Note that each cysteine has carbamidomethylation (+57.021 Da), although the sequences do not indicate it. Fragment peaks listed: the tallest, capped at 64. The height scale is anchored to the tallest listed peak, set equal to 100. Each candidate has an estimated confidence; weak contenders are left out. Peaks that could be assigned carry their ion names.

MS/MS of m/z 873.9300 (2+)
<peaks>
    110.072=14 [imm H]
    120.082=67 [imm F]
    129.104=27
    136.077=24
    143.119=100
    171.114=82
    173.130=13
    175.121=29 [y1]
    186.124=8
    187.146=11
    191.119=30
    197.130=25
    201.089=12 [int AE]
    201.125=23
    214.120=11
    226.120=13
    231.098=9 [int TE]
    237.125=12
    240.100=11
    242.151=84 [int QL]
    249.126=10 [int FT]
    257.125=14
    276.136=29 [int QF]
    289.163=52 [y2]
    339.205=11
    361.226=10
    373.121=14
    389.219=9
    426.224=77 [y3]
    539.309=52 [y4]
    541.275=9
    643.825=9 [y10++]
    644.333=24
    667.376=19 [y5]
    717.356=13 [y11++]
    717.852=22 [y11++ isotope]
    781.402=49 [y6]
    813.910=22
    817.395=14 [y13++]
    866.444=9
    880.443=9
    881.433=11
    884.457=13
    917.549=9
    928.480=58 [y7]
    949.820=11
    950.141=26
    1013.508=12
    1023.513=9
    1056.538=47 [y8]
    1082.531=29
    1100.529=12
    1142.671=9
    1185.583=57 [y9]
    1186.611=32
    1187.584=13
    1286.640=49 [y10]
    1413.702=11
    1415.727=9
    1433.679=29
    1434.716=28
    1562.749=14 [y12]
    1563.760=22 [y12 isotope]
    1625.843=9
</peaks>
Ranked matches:
* LAEFTEQFNQLHNR | 0.90
Mods: none | Molecular formula: C77H115N23O24 | Calculated monoisotopic mass: 1745.8485 Da | Share of listed intensity explained: 50% | Bond coverage: 13 of 13 | Observed mass: 1745.845 Da | Order taken from the database: none

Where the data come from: Species: Homo sapiens. For these spectra the fragmentation method was HCD.